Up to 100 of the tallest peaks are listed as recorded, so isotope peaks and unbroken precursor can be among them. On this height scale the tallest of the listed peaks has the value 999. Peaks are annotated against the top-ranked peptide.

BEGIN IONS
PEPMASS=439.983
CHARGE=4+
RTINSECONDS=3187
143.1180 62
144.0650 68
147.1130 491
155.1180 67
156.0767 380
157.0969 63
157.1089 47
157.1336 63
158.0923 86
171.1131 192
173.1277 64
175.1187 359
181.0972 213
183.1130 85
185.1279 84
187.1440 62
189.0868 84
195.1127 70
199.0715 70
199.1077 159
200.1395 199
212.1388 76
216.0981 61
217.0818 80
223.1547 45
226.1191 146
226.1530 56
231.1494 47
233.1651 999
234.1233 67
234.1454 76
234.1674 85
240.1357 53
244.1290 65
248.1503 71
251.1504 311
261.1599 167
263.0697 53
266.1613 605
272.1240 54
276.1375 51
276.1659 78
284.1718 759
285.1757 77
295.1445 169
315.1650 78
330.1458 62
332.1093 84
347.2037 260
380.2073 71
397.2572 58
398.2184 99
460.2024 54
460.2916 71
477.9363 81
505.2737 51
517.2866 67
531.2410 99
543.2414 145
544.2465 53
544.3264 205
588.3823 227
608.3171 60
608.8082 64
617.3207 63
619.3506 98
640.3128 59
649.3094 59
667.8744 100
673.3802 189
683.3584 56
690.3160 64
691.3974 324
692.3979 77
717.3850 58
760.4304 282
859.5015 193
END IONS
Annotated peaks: [(147.1130, "y1"), (284.1718, "y2"), (397.2572, "y3"), (544.3264, "y4"), (691.3974, "y5"), (649.3094, "y10^2+"), (261.1599, "b2"), (460.2916, "b4"), (266.1613, "y2-H2O"), (617.3207, "y10-CH4SO^2+"), (640.3128, "y10-H2O^2+"), (233.1651, "a2"), (315.1650, "internal-AKD"), (332.1093, "internal-DTD"), (398.2184, "internal-FIH"), (460.2024, "internal-KDTD"), (234.1674, "a2 isotope"), (285.1757, "y2 isotope"), (692.3979, "y5 isotope")]
Peptide call: FIAKDTDM(ox)KFFIHK (99%)
Mods: oxidation on M8
Share of listed intensity explained: 41%
Backbone bonds with an ion: 7 of 13
Measured neutral mass: 1755.903 Da
Residues the ladder does not order: F1-I2, A3-K4, D5-K9

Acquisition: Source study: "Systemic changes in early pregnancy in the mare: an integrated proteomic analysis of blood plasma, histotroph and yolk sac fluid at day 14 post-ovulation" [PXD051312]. Material from Equus caballus was analysed. The study examines systemic proteome changes in early equine pregnancy by comparing blood plasma from pregnant and non-pregnant Thoroughbred mares at day 14 after ovulation. Plasma results were aligned with proteomes of uterine fluid (histotroph) and conceptus yolk sac fluid from 14-day pregnant mares. The protease here was trypsin. Ion dissociation was performed by HCD.